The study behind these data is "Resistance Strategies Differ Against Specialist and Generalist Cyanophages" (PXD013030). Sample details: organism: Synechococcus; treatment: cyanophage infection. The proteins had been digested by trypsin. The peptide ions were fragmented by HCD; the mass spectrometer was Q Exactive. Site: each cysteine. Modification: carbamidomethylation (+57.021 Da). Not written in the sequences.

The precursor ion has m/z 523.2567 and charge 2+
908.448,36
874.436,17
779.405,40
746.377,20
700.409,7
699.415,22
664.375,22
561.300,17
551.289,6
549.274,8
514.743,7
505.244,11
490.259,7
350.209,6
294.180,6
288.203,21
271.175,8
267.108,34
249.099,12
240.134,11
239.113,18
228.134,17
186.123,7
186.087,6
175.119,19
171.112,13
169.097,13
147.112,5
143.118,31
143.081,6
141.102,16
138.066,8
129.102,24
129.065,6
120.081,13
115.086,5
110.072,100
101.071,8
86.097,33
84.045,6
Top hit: HEDLTFQR
Reliability: very strong, 99%
Error: -0.0 ppm | Backbone bonds with an ion: 5 of 7 | Observed mass: 1044.499 Da
Labelled peaks:
110.072	H immonium
779.405	y6
908.448	y7
267.108	b2
86.097	L/I immonium
664.375	y5
175.119	y1
239.113	a2
120.081	F immonium
249.099	b2-H2O
101.071	Q immonium
514.743	precursor-NH3^2
551.289	y4
84.045	E-H2O immonium
Probable second peptide in the scan: GLGAGQASDLR, charge 2, m/z 522.77; its peaks: b2 171.112, b3 228.134, y2 288.203, y4 490.259, y5 561.300, y7 746.377, y9 874.436